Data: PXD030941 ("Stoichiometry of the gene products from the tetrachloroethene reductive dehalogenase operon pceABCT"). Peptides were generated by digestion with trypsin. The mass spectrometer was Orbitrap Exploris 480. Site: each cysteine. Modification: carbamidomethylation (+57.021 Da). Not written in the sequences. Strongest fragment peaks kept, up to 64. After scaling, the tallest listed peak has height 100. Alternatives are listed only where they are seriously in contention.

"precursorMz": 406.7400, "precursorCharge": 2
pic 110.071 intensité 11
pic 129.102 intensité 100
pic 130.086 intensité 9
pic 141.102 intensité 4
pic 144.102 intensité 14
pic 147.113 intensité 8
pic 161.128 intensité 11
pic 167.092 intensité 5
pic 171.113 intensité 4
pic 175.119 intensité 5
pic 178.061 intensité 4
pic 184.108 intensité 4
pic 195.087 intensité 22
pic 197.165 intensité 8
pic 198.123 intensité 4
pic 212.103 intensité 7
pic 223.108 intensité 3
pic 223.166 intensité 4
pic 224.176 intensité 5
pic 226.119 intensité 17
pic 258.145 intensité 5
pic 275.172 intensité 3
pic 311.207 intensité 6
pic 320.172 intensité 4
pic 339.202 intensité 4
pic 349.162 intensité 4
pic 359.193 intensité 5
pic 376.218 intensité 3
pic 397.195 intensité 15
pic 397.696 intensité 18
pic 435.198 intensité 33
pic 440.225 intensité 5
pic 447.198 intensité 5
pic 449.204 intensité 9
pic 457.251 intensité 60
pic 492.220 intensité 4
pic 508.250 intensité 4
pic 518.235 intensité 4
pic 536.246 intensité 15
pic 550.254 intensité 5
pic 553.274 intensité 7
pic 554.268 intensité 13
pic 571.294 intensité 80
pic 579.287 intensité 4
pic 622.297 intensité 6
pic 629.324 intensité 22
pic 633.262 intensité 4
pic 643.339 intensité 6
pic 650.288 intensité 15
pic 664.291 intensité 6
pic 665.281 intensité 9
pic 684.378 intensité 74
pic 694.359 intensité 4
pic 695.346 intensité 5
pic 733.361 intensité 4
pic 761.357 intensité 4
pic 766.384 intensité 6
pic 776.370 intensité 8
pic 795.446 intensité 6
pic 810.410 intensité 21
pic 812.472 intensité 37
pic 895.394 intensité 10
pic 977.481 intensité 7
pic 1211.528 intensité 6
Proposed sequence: KLNPQGR
Posterior probability: 99%
Lower-ranked matches: none
Bond coverage: 4 of 6; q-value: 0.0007; Observed mass: 811.465 Da
What each peak is: 175.119 is y1, 457.251 is y4, 571.294 is y5, 684.378 is y6, 440.225 is y4-NH3, 554.268 is y5-NH3, 224.176 is b2-H2O, 339.202 is b3-NH3, 812.472 is p